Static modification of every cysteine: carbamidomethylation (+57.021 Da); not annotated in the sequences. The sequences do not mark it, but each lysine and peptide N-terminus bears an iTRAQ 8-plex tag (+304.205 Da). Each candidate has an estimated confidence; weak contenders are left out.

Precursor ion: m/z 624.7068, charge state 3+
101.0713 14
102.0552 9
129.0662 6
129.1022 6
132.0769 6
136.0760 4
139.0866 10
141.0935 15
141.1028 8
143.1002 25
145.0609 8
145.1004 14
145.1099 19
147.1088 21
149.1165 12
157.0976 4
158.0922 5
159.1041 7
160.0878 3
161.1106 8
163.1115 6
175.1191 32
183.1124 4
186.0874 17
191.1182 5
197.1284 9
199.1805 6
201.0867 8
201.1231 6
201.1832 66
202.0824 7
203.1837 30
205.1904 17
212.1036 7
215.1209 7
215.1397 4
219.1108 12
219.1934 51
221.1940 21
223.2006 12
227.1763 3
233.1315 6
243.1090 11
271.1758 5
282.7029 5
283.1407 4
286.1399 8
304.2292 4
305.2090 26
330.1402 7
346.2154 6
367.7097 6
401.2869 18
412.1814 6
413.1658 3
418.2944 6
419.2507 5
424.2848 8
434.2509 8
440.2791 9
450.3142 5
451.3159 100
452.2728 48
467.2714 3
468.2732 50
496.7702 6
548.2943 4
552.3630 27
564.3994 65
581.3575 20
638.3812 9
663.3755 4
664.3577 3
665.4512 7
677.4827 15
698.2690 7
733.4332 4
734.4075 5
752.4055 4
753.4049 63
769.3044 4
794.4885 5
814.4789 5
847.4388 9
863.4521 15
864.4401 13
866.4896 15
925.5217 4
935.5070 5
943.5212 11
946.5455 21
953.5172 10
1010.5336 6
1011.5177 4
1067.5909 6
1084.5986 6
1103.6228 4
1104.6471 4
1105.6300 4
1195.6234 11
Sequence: YLGDLSGGQILK
How sure: 99%
Other contenders: -
Monoisotopic mass: 1871.0978 Da
Error: +0.4 ppm
Intensity explained: 36%
Bonds covered: 10 of 11
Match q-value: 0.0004
From protein: heme oxygenase (biliverdin-producing) (ho1, B0JUC7)
Protein's organism: Microcystis aeruginosa
Identified fragments: [(101.0713, "Imm-Q"), (136.0760, "Imm-Y"), (202.0824, "int. SGG"), (243.1090, "int. GGQ"), (282.7029, "y2²⁺"), (286.1399, "int. LGD"), (305.2090, "tag ion"), (330.1402, "int. SGGQ"), (440.2791, "a1"), (451.3159, "y1"), (468.2732, "b1"), (564.3994, "y2"), (581.3575, "b2"), (638.3812, "b3"), (677.4827, "y3"), (753.4049, "b4"), (866.4896, "b5"), (925.5217, "a6"), (935.5070, "b6-H2O"), (953.5172, "b6"), (1010.5336, "b7"), (1195.6234, "b9")]

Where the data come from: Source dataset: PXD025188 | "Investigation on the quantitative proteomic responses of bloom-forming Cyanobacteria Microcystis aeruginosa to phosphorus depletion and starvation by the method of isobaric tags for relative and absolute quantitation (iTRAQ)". Species of origin: Microcystis aeruginosa. Experimental condition: strain: FACHB-905; material: cells; medium: BG-11 with varied phosphorus; time: 7 days; mixed conditions: phosphorus 5.4 mg/L (2 replicates), 0.054 mg/L (3 replicates), 0 mg/L (3 replicates); fraction: SCX fraction 5. enzyme=trypsin. Acquired on Q Exactive HF with HCD.